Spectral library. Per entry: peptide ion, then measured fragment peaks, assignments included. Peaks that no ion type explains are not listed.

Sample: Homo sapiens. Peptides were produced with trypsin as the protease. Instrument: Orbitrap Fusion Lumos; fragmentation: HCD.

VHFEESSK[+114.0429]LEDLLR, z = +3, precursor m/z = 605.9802
175.119  17 <y1+>
209.139  9 <a2+>
237.134  62 <b2+>
249.123  9 <FE-CO internal>
277.119  8 <FE internal>
288.203  8 <y2+>
384.204  14 <b3+>
401.287  23 <y3+>
406.159  7 <FEE internal>
500.795  19 <y7++>
513.244  10 <b4+>
516.316  30 <y4+>
520.751  5 <b8-H2O++>
642.291  15 <b5+>
645.358  95 <y5+>
711.312  7 <b6-H2O+>
729.320  17 <b6+>
758.442  100 <y6+>
790.401  15 <y12++>
798.344  8 <b7-H2O+>
816.359  10 <b7+>
1000.583  8 <y7+>
Estimated probability: 99%

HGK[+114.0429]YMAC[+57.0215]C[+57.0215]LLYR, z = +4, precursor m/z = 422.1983
158.092  12 <y1-NH3+>
175.118  48 <y1+>
195.087  6 <b2+>
249.159  28 <LY-CO internal>
277.154  6 <LY internal>
321.157  24 <y2-NH3+>
338.182  67 <y2+>
366.166  8 <b5++>
392.681  9 <b6-H2O++>
401.689  10 <b6++>
437.227  5 <b3+>
451.267  100 <y3+>
481.705  10 <b7++>
564.349  29 <y4+>
600.291  6 <b4+>
724.384  14 <y5+>
731.333  14 <b5+>
802.366  20 <b6+>
884.413  7 <y6+>
Estimated probability: 99%